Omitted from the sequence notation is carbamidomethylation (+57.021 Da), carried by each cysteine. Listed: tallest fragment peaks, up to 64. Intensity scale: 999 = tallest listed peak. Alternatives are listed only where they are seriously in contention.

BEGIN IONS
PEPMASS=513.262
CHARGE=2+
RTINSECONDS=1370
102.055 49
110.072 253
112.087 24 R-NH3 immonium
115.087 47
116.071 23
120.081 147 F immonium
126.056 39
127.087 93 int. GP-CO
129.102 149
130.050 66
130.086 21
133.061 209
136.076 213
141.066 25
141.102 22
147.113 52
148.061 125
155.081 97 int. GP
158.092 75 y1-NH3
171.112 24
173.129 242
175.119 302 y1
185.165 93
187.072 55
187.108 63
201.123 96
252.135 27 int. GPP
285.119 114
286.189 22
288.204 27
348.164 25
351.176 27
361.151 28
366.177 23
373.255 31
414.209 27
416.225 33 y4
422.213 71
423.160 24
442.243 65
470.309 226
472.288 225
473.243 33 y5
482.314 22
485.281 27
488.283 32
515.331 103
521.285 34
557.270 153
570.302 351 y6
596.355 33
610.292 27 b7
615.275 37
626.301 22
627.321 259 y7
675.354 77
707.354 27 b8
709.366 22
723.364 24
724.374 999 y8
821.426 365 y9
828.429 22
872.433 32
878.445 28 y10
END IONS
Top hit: FGPPGPGPGSR - 0.99
Modifications: none
Monoisotopic mass: 1024.5090 Da
Source protein: Aminopeptidase B (Rnpep, Q8VCT3)
Location: 47-57
Precursor neutral mass: 1024.509 Da
Specificity: one end was not made by the enzyme
Residues whose order the peaks leave open: G9-S10

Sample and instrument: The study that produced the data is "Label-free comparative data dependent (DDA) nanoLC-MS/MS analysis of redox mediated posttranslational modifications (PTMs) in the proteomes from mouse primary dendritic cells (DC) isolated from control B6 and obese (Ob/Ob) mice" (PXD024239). Sampled organism(s): Mus musculus. The study asks whether obesity and type 2 diabetes-like metabolic conditions increase glycation, glycoxidation and carbonylation of proteins in antigen presenting cells. Dendritic cells were isolated from leptin-deficient Ob/Ob mice and age-matched C57BL/6 controls in biological triplicates, and label-free bottom-up proteomics mapped redox-mediated post-translational modifications. The digesting enzyme was trypsin. Spectra were acquired on Q Exactive HF.